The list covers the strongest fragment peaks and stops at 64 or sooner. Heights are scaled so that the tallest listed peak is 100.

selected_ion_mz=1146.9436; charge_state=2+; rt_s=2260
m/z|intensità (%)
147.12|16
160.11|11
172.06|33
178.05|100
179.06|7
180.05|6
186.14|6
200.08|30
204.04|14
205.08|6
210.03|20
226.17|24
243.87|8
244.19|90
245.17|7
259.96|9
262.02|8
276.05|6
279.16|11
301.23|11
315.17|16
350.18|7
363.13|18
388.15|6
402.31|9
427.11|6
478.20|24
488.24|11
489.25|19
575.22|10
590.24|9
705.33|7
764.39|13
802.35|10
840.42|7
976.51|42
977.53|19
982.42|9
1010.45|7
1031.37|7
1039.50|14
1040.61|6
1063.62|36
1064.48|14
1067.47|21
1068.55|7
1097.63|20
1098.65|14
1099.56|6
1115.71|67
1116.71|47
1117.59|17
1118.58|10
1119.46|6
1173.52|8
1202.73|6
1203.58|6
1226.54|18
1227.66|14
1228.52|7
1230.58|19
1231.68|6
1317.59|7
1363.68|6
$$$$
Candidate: [Carbamidomethyl]-AAYDYC[Carbamidomethyl]EHYSPDC[Carbamidomethyl]DSSAPK (confidence 70%)
Identified fragments: 147.12 y1, 172.06 a2, 200.08 b2, 226.17 y2-H2O, 244.19 y2, 315.17 y3, 363.13 b3, 402.31 y4, 478.20 b4, 489.25 y5, 764.39 y7, 976.51 y9, 977.53 y9 M+1, 1039.50 a8, 1063.62 y10, 1064.48 y10 M+1, 1067.47 b8, 1068.55 b8 M+1, 1226.54 y11, 1227.66 y11 M+1, 1230.58 b9, 1231.68 b9 M+1, 1317.59 b10, 1363.68 y12

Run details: Peptides were generated by digestion with trypsin. The method of fragmentation was HCD. MS2 resolution: low (0.5 m/z tolerance).